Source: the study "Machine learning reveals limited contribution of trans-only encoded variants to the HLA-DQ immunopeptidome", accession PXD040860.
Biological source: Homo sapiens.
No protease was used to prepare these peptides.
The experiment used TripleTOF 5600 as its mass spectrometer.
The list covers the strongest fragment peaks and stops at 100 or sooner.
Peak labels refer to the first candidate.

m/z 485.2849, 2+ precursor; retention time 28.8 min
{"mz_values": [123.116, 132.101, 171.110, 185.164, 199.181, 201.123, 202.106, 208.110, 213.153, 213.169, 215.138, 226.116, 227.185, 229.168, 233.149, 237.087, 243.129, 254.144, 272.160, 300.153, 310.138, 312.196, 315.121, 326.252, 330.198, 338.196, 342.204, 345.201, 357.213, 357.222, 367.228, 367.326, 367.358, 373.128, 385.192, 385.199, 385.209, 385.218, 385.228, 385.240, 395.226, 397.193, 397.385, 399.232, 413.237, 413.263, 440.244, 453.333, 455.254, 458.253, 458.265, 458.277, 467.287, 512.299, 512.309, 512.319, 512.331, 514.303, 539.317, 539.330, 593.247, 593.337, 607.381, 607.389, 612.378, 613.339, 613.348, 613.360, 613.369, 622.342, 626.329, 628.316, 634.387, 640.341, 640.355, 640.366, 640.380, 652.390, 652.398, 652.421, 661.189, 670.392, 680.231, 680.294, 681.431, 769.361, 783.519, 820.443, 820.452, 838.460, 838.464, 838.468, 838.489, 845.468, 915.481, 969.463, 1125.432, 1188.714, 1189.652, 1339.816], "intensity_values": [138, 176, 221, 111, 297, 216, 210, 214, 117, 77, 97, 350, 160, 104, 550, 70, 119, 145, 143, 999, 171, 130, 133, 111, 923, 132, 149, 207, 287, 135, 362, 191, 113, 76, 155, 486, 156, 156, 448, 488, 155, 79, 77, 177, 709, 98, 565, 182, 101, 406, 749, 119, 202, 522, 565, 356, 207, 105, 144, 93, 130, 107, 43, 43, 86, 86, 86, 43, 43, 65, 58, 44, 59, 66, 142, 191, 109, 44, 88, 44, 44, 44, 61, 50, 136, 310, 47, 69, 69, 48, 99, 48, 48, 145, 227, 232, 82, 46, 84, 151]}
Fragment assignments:
| m/z | ion |
|---|---|
| 132.101 | y1 |
| 233.149 | y2 |
| 330.198 | y3 |
| 458.265 | y4 |
| 300.153 | b3 |
| 413.237 | b4 |
| 512.309 | b5 |
| 640.366 | b6 |
| 838.468 | b8 |
| 215.138 | y2-H2O |
| 312.196 | y3-H2O |
| 440.244 | y4-H2O |
| 539.317 | y5-H2O |
| 652.398 | y6-H2O |
| 395.226 | b4-H2O |
| 820.452 | b8-H2O |
| 272.160 | a3 |
| 342.204 | internal DIL |
Top hit: ADILVQPTL (high, 99%)
Mods: none
Molecular formula: C44H76N10O14
Calculated mass: 968.5542 Da
Precursor mass error: +1.0 ppm
Matched intensity: 34%
Backbone bonds with an ion: 6 of 8
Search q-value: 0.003
Species: Homo sapiens
Observed mass: 968.555 Da